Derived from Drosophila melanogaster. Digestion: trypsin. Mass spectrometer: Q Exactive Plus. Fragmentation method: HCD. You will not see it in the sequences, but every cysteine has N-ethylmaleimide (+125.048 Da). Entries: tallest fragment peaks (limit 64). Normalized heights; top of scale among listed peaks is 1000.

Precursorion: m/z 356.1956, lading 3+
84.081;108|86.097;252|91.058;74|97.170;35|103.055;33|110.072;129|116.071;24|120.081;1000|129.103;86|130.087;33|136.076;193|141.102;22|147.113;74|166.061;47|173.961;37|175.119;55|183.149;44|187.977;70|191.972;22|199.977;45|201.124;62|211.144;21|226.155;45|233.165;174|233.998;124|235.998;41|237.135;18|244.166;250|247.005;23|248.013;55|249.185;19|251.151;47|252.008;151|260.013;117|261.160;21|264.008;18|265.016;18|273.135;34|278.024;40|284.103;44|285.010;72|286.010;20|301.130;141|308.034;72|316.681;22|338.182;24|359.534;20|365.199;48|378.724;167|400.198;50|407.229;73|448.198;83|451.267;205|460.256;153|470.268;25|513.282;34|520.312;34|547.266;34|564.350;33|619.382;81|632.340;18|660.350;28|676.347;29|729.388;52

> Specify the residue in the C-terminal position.
Lysine (K)

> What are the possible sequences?
FYHVLYPK
P(correct): 99%
Runners-up: n/a

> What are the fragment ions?
147.113 is y1; 244.166 is y2; 407.229 is y3; 520.312 is y4; 619.382 is y5; 378.724 is y6²⁺; 460.256 is y7²⁺; 448.198 is b3; 547.266 is b4; 660.350 is b5; 129.103 is y1-H2O; 130.087 is y1-NH3; 226.155 is y2-H2O; 237.135 is internal-HV; 273.135 is internal-YH-CO; 301.130 is internal-YH; 400.198 is internal-YHV; 513.282 is internal-YHVL; 84.081 is immonium K-NH3; 86.097 is immonium L/I; 110.072 is immonium H; 120.081 is immonium F; 136.076 is immonium Y

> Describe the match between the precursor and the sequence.
The calculated m/z is 356.1955, so the error is +0.2 ppm.

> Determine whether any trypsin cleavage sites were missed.
There are none.

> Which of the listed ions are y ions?
y1, y2, y3, y4, y5, y6 and y7.

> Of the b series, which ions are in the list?
b3, b4 and b5.